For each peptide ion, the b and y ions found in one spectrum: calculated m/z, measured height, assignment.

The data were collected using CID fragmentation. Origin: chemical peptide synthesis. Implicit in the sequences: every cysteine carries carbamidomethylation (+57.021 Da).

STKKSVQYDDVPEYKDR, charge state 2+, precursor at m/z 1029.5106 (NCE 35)
290.15 1 "y2"
317.18 1 "b3"
418.24 2 "y3"
445.28 4 "b4"
511.25 1 "y8++"
519.27 1 "b9++"
532.31 3 "b5"
581.30 19 "y4"
626.31 1 "b11++"
631.38 8 "b6"
650.30 1 "y10++"
710.35 3 "y5"
714.33 1 "y11++"
739.36 1 "b13++"
759.44 8 "b7"
763.86 1 "y12++"
807.38 83 "y13++"
807.40 83 "y6"
871.42 27 "y14++"
884.94 1 "b15++"
906.47 100 "y7"
922.50 11 "b8"
935.47 19 "y15++"
942.45 1 "b16++"
985.99 2 "y16++"
1021.49 16 "y8"
1037.53 11 "b9"
1136.52 23 "y9"
1152.55 48 "b10"
1251.62 44 "b11"
1299.59 34 "y10"
1348.67 1 "b12"
1427.64 24 "y11"
1477.72 9 "b13"
1526.71 15 "y12"
1613.74 36 "y13"
1640.78 3 "b14"
1741.84 4 "y14"
1768.88 3 "b15"
1869.93 1 "y15"
1883.90 16 "b16"

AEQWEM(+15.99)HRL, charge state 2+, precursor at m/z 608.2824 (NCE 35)
201.09 13 "b2"
288.20 29 "y2"
329.15 30 "b3"
351.17 1 "y5++"
425.26 44 "y3"
444.21 14 "y6++"
508.24 95 "y7++"
515.22 17 "b4"
542.74 100 "b8++"
572.30 59 "y4"
644.27 11 "b5"
701.34 63 "y5"
791.30 6 "b6"
887.42 72 "y6"
928.36 14 "b7"
1015.48 16 "y7"
1144.52 1 "y8"

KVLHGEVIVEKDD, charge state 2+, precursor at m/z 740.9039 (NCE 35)
228.17 1 "b2"
249.07 1 "y2"
341.25 10 "b3"
377.17 17 "y3"
382.23 3 "b7++"
409.22 6 "y7++"
438.77 5 "b8++"
478.31 17 "b4"
488.30 18 "b9++"
502.25 4 "y9++"
506.21 23 "y4"
535.34 8 "b5"
552.82 16 "b10++"
570.78 13 "y10++"
605.28 15 "y5"
616.87 31 "b11++"
627.32 35 "y11++"
664.38 28 "b6"
674.39 100 "b12++"
676.86 40 "y12++"
718.36 40 "y6"
763.45 14 "b7"
817.43 12 "y7"
876.53 32 "b8"
946.47 9 "y8"
975.60 69 "b9"
1003.49 21 "y9"
1104.64 71 "b10"
1140.55 16 "y10"
1232.74 5 "b11"
1253.64 12 "y11"
1347.76 1 "b12"
1352.71 3 "y12"

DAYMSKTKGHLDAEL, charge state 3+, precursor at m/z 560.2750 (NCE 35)
187.07 2 "b2"
261.14 1 "y2"
332.18 1 "y3"
348.65 1 "b6++"
350.13 3 "b3"
377.69 1 "y7++"
399.18 1 "b7++"
447.21 1 "y4"
463.23 1 "b8++"
481.18 2 "b4"
491.74 1 "b9++"
492.26 2 "y9++"
556.31 1 "y10++"
560.27 1 "b10++"
560.29 1 "y5"
568.21 1 "b5"
599.82 5 "y11++"
616.81 2 "b11++"
665.35 7 "y12++"
674.32 4 "b12++"
696.30 1 "b6"
697.35 1 "y6"
709.84 8 "b13++"
746.88 26 "y13++"
754.37 1 "y7"
774.36 100 "b14++"
782.40 1 "y14++"
797.35 1 "b7"
882.47 1 "y8"
925.44 1 "b8"
982.47 1 "b9"
983.52 1 "y9"
1111.61 1 "y10"
1119.53 1 "b10"
1198.64 1 "y11"
1232.61 1 "b11"
1329.68 1 "y12"
1347.64 1 "b12"

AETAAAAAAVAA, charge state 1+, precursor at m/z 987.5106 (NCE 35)
302.13 1 "b3"
373.17 1 "b4"
444.21 1 "b5"
473.27 1 "y6"
515.25 1 "b6"
544.31 1 "y7"
586.28 3 "b7"
615.35 1 "y8"
657.32 10 "b8"
686.38 1 "y9"
728.36 30 "b9"
787.43 1 "y10"
827.43 100 "b10"
898.46 76 "b11"
916.47 1 "y11"

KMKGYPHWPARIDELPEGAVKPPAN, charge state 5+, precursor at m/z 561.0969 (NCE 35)
203.45 1 "b5+++"
204.10 1 "y2"
223.13 1 "b4++"
260.14 1 "b2"
263.65 1 "y5++"
281.48 1 "b7+++"
301.15 1 "y3"
304.66 1 "b5++"
313.19 6 "y6++"
343.51 1 "b8+++"
348.71 2 "y7++"
353.19 1 "b6++"
377.22 3 "y8++"
388.24 1 "b3"
398.20 5 "y4"
399.54 1 "b10+++"
421.72 1 "b7++"
441.74 1 "y9++"
445.26 1 "b4"
489.27 1 "b12+++"
490.26 1 "y10++"
514.76 3 "b8++"
526.30 17 "y5"
527.61 21 "b13+++"
535.96 1 "y15+++"
546.81 1 "y11++"
563.29 1 "b9++"
598.81 1 "b10++"
608.32 13 "b15+++"
608.32 13 "b5"
611.33 1 "y12++"
625.37 14 "y6"
640.67 2 "b16+++"
668.84 100 "y13++"
676.86 1 "b11++"
699.70 1 "y19+++"
705.38 1 "b6"
725.38 1 "y14++"
726.37 23 "b19+++"
732.05 1 "y20+++"
733.40 1 "b12++"
753.43 4 "y8"
759.39 3 "b20+++"
786.41 1 "y21+++"
790.91 1 "b13++"
802.09 1 "b21+++"
805.41 1 "y22+++"
834.44 1 "b22+++"
838.95 1 "y16++"
842.43 1 "b7"
855.43 1 "b14++"
866.79 1 "b23+++"
882.47 1 "y9"
887.48 1 "y17++"
890.47 1 "b24+++"
911.97 3 "b15++"
960.50 1 "b16++"
979.52 1 "y10"
980.52 1 "y18++"
1025.02 1 "b17++"
1028.51 1 "b8"
1053.53 1 "b18++"
1089.05 1 "b19++"
1092.60 1 "y11"
1097.57 1 "y20++"
1125.57 1 "b9"
1138.59 1 "b20++"
1196.60 1 "b10"
1207.62 1 "y22++"

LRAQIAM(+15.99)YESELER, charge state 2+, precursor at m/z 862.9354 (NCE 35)
270.19 7 "b2"
304.16 2 "y2"
341.23 3 "b3"
417.25 45 "y3"
463.22 1 "y7++"
469.29 13 "b4"
482.26 15 "b8++"
536.73 10 "y8++"
546.29 9 "y4"
572.25 3 "y9++"
582.37 94 "b5"
628.79 3 "y10++"
633.32 100 "y5"
653.41 34 "b6"
654.82 11 "b11++"
692.82 1 "y11++"
711.36 6 "b12++"
728.34 6 "y12++"
762.36 15 "y6"
775.88 5 "b13++"
800.44 17 "b7"
806.39 3 "y13++"
925.43 23 "y7"
963.51 8 "b8"
1072.46 9 "y8"
1092.55 55 "b9"
1143.50 27 "y9"
1179.58 5 "b10"
1256.58 11 "y10"
1308.63 34 "b11"
1384.64 4 "y11"
1421.71 10 "b12"
1455.68 19 "y12"
1550.75 40 "b13"
1611.78 1 "y13"

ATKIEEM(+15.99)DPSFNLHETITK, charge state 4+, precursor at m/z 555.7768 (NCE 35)
173.09 5 "b2"
181.13 1 "y3++"
243.47 2 "y6+++"
248.16 1 "y2"
272.16 1 "b5++"
281.16 1 "y7+++"
296.17 1 "y5++"
301.19 3 "b3"
319.18 1 "y8+++"
336.68 3 "b6++"
361.24 1 "y3"
364.70 3 "y6++"
368.20 1 "y9+++"
397.21 1 "y10+++"
410.20 24 "b7++"
414.27 6 "b4"
421.24 1 "y7++"
429.56 100 "y11+++"
462.29 4 "y4"
467.91 93 "y12+++"
478.26 2 "y8++"
516.24 3 "b9++"
516.92 23 "y13+++"
543.31 14 "b5"
543.92 6 "b14+++"
551.80 1 "y9++"
559.93 1 "y14+++"
591.33 4 "y5"
595.31 19 "y10++"
620.62 1 "b16+++"
633.29 1 "b11++"
643.84 97 "y11++"
658.32 1 "b17+++"
672.36 13 "b6"
683.34 77 "y17+++"
690.31 1 "b12++"
701.35 88 "y12++"
717.02 42 "y18+++"
728.39 4 "y6"
746.85 1 "b13++"
774.87 9 "y13++"
815.38 1 "b14++"
819.39 3 "b7"
839.39 2 "y14++"
841.48 1 "y7"
903.91 1 "y15++"
930.43 1 "b16++"
934.42 14 "b8"
955.52 1 "y8"
960.46 1 "y16++"
1024.50 1 "y17++"
1037.49 1 "b18++"
1102.59 1 "y9"
1118.50 1 "b10"
1189.62 1 "y10"
1286.67 1 "y11"

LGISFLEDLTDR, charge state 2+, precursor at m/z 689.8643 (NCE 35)
284.20 6 "b3"
290.15 8 "y2"
371.23 8 "b4"
391.19 23 "y3"
431.22 1 "y7++"
504.28 19 "y4"
518.30 22 "b5"
548.27 4 "y9++"
604.81 27 "y10++"
619.30 49 "y5"
631.38 21 "b6"
633.32 6 "y11++"
748.35 99 "y6"
760.42 12 "b7"
861.43 100 "y7"
875.45 13 "b8"
988.53 11 "b9"
1008.50 59 "y8"
1089.58 6 "b10"
1095.53 89 "y9"
1204.61 7 "b11"
1208.62 4 "y10"
1265.64 4 "y11"